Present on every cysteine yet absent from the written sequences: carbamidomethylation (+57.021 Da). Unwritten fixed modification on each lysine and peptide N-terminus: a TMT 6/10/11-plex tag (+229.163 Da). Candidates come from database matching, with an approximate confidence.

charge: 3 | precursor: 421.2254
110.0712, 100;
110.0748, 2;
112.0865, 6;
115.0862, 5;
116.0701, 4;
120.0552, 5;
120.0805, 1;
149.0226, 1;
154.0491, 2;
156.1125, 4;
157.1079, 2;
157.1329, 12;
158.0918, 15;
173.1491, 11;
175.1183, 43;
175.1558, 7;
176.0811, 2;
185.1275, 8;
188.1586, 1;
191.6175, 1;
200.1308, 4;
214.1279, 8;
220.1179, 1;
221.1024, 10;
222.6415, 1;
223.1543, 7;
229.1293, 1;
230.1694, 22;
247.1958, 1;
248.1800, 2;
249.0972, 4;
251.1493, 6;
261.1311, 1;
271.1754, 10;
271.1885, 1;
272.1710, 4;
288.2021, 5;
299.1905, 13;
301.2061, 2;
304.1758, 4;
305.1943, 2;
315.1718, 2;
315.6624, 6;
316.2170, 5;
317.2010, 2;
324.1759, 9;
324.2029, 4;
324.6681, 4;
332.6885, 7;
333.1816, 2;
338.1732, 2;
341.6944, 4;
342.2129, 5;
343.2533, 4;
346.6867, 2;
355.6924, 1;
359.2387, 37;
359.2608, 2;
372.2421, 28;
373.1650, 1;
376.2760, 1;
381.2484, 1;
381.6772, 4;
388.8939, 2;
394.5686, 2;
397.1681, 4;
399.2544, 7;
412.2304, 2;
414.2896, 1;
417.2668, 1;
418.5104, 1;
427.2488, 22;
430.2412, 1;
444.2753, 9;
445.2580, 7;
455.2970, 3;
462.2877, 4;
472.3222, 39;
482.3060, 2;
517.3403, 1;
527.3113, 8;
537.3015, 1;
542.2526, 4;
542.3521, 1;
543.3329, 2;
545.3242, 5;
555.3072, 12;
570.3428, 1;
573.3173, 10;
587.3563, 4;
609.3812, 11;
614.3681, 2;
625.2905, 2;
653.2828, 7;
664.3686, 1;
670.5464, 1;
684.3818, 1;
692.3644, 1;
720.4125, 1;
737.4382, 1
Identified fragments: 110.0712 imm H; 175.1183 y1; 472.3222 y4; 359.2387 y3; 427.2488 b2-H3PO4; 230.1694 cleaved tag; 158.0918 y1-NH3; 157.1329 int(LA-CO); 555.3072 b3-H3PO4; 609.3812 y5; 271.1754 y2-NH3; 185.1275 int(LA); 653.2828 b3; 223.1543 int(HL-CO); 251.1493 int(HL); 112.0865 imm R-NH3; 288.2021 y2; 342.2129 y3-NH3; 397.1681 b1; 455.2970 y4-NH3; 305.1943 y5 2+; 346.6867 b4-H3PO4 2+; 157.1079 y1-H2O; 625.2905 a3; 720.4125 y6-NH3; 737.4382 y6; 692.3644 b4-H3PO4
Best hit: S[+79.9663]QQHLAIR
How sure: almost certain, 99%
Close rivals: none
Mods: phosphorylation on S1 | Calculated monoisotopic mass: 1260.6543 Da | Mass error: +0.1 ppm | Explained intensity: 58% | Cleavages seen: 7 of 7 | Protein match: Uncharacterized protein (CHLRE_04g222550v5, A0A2K3DUC2) | Location: 1054-1061 | Measured neutral mass: 1260.654 Da

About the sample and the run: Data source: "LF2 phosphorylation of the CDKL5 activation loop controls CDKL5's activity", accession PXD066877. Species of origin: Chlamydomonas reinhardtii. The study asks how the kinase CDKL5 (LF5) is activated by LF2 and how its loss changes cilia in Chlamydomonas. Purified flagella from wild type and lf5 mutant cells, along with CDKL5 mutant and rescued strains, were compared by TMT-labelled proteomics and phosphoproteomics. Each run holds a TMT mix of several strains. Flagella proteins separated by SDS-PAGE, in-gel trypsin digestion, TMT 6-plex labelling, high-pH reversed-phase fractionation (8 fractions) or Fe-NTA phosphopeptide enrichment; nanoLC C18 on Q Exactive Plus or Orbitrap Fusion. The sample: method: TMT 6-plex, Q Exactive Plus. Protein cleavage by trypsin. Fragmentation method: HCD.